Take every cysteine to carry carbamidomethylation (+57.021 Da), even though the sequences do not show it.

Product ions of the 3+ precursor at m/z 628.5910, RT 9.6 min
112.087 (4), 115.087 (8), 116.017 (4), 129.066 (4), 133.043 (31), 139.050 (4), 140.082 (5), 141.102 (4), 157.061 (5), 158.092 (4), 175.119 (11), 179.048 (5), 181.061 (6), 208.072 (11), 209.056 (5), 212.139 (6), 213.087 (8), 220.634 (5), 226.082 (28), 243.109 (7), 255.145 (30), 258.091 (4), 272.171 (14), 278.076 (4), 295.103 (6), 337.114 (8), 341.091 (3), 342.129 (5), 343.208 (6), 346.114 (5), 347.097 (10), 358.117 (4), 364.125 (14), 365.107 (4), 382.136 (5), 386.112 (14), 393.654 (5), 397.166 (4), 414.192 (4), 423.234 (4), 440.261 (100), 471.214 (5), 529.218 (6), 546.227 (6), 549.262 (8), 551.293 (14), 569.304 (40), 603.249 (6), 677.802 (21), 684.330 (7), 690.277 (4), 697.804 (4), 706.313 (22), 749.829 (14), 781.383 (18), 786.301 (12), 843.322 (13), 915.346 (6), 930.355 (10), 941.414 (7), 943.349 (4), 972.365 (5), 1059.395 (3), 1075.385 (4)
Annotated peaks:
175.12,y1+ +R
272.17,y2+ +P
343.21,y3+ +A
440.26,y4+ +P
220.63,y4++
569.30,y5+ +E
684.33,y6+ +D
781.38,y7+ +P
941.41,y8+ +C
471.21,y8++
549.26,y9++ +R
677.80,y11++ +PC
706.31,y12++ +G
749.83,y13++ +S
226.08,b2+ +(pyro)-QN
386.11,b3+ +C
943.35,b8+
158.09,y1-NH3+
255.15,y2-NH3+
423.23,y4-NH3+
551.29,y5-H2O+
697.80,y12-NH3++
208.07,b2-H2O+
209.06,b2-NH3+
358.12,a3+
213.09,int PD
258.09,int PC
342.13,int PDE
414.19,int PCR
529.22,int RCPD
786.30,int PCRCPD
112.09,Imm-R-NH3
133.04,Imm-C(cam)
Call: (pyro)-QNCSGPCRCPDEPAPR (99%)
Modified residues: cyclisation to pyroglutamate on the N-terminus
Theoretical neutral mass: 1882.7509 Da

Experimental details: The sample is from Homo sapiens. Sample details: strain: HUVEC (primary human umbilical vein endothelial cells); treatment: untreated; method: shotgun LC-MS/MS, Q Exactive. Fragmented by HCD.